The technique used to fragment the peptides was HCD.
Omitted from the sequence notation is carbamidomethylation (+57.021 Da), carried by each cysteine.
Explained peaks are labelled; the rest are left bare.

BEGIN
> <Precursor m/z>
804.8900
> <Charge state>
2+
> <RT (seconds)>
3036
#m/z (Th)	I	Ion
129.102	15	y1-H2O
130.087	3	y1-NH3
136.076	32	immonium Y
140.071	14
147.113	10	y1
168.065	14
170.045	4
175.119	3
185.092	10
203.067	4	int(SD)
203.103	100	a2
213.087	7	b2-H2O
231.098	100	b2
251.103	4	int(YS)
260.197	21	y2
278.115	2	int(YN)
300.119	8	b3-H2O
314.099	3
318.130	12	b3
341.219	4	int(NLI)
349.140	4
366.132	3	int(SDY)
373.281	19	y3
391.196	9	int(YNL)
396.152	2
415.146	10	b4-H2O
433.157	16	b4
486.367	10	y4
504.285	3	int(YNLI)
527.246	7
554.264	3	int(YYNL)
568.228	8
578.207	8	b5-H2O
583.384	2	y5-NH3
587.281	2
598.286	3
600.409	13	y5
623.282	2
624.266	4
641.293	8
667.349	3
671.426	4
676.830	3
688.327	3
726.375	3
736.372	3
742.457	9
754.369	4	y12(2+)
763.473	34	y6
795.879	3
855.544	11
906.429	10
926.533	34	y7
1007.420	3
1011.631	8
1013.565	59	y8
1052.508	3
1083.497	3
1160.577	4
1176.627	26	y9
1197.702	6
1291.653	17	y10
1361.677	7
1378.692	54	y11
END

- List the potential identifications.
  TESDYSYYNLILK
Chance of being right: 0.99

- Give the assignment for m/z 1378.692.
  m/z 1378.692, ion y11, the last 11 residues (SDYSYYNLILK), charge 1+.

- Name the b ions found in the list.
  b2, b3 and b4.

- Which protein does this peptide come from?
  UDP-glucose:glycoprotein glucosyltransferase 2 (UGGT2, Q9NYU1), residues 80 to 92.

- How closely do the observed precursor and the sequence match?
  Computed m/z 804.8932, giving -4.0 ppm error.